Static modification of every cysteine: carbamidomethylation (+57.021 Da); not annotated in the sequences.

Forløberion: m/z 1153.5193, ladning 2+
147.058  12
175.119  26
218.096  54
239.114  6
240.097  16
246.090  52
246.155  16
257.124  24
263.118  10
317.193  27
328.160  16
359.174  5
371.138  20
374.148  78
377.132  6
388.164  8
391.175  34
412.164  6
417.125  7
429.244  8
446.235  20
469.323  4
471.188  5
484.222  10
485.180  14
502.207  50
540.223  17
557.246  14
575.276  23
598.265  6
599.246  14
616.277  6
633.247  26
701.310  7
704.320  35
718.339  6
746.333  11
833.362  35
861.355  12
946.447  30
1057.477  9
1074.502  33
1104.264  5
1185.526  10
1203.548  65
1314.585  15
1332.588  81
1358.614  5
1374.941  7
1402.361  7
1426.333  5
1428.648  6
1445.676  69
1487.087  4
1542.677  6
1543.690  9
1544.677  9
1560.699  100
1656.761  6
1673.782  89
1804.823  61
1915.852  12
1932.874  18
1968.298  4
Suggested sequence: (+43.01)-MAQQMLDLEEQLEEEEAAR
Match probability: 99%
Competing matches: n/a
Chemical formula: C93H152N26O38S2; Monoisotopic mass: 2305.0202 Da; Precursor mass error: +1.7 ppm; Bonds covered: 17 of 18; Source protein: Myosin-11 (MYH11, P35749); Taxon: Homo sapiens; Precursor neutral mass: 2305.024 Da; Residues whose order the peaks leave open: M1-A2
Ions assigned:
147.06  a1
175.12  y1
218.10  a2
246.09  b2
246.16  y2
257.12  QQ internal
317.19  y3
328.16  AQQ internal
374.15  b3
388.16  QQM internal
446.24  y4
485.18  b4-NH3
502.21  b4
575.28  y5
633.25  b5
704.32  y6
718.34  a6
746.33  b6
833.36  y7
861.36  b7
946.45  y8
1057.48  y9-NH3
1074.50  y9
1185.53  y10-H2O
1203.55  y10
1314.59  y11-H2O
1332.59  y11
1428.65  y12-NH3
1445.68  y12
1542.68  y13-H2O
1543.69  y13-H2O+i
1560.70  y13
1656.76  y14-NH3
1673.78  y14
1804.82  y15
1915.85  y16-NH3
1932.87  y16

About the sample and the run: The sample analysed here came from Homo sapiens. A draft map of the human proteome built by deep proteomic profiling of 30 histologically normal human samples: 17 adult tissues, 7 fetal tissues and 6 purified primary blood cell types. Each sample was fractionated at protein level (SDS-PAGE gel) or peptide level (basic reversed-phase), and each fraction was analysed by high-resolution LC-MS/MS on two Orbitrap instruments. Experimental condition: clinical group: histologically normal; time: adult; material: urinary bladder; extract: SDS-PAGE gel protein fractionation; method: gel fractionation, LTQ Orbitrap Elite; fraction: 14. The proteins underwent trypsin digestion. Fragmentation: HCD.